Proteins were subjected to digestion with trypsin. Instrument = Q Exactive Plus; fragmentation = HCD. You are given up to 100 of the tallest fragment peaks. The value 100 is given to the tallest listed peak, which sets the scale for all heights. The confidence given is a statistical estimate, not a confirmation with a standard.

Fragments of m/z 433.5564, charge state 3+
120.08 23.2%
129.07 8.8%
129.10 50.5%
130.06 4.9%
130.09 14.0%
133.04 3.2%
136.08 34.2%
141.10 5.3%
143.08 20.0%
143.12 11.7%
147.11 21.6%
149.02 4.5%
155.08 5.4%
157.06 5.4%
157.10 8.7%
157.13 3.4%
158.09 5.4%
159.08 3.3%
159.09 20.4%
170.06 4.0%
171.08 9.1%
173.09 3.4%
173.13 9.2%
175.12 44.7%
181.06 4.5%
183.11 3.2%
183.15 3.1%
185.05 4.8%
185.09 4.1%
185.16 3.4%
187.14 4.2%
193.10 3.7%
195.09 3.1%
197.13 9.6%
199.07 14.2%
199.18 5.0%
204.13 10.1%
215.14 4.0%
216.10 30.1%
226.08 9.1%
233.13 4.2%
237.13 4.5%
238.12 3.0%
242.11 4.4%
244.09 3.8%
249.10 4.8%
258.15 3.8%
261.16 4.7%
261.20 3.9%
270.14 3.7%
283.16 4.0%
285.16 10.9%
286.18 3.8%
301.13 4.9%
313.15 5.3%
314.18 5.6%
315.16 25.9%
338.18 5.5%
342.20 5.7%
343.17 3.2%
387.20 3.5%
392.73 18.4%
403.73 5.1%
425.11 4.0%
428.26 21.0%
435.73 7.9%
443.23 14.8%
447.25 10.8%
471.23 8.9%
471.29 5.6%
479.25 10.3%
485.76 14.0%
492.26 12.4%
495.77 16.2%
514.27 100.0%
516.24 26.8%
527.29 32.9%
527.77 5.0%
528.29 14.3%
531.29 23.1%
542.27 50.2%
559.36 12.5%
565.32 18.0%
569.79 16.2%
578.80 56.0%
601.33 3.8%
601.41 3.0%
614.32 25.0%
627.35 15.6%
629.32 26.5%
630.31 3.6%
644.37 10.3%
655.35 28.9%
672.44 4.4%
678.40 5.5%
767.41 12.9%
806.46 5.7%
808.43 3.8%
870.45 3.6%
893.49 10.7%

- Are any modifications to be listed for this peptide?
  Nope.

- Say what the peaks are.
  175.12 = y1 +R; 527.29 = y5; 342.20 = y6^2 +R; 392.73 = y7^2 +T; 485.76 = y8^2 +W; 514.27 = y9^2 +G; 578.80 = y10^2 +E; 614.32 = y11^2 +A; 143.08 = b2 +AA; 158.09 = y1-17; 767.41 = y7-17; 569.79 = y10-18^2; 159.09 = immonium W

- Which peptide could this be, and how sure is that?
  AAEGWTRPPSAR
Probability correct: 0.99
Alternatives: nothing close

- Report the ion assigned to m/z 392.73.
  The peak at m/z 392.73 is assigned to y7^2, which represents the last 7 residues (TRPPSAR), charge 2+.

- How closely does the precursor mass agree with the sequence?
  Calculated m/z: 433.5582; error: -4.1 ppm.

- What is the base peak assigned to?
  m/z 514.27 = y9^2; the last 9 residues (GWTRPPSAR), charge 2+.